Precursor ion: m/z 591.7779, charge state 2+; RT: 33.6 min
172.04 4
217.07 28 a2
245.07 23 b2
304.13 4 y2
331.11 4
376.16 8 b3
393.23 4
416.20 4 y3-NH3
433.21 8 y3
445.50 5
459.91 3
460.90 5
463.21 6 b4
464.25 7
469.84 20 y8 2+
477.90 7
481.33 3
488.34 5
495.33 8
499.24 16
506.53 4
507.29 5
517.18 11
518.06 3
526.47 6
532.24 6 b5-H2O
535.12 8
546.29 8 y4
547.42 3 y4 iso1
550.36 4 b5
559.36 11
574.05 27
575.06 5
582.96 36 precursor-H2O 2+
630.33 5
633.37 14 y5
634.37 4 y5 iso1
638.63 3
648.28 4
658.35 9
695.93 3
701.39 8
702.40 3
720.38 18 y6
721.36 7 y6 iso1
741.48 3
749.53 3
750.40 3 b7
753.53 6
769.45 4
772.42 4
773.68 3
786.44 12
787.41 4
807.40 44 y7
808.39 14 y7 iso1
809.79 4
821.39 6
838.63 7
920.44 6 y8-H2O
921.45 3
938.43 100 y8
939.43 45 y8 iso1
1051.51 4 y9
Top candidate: MIMSSSLEER - 99%
Mods: none
Formula: C47H83N13O18S2
Theoretical neutral mass: 1181.5420 Da
Cleavages seen: 8 of 9
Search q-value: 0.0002
Precursor neutral mass: 1181.541 Da

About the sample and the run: Recorded for this sample: run type: fraction series; organism: Methanosaeta and Candidatus Velamenicoccus archaeovorus (enrichment culture); material: cells; medium: methanogenic medium with limonene as carbon source; extract: 10 000 S pellet (10kS cells); fraction: gel slice 04. For digestion, trypsin was used. Fragment spectra were generated by CID and measured on LTQ Orbitrap Velos. Fragment masses are of low resolution, good to about 0.5 m/z.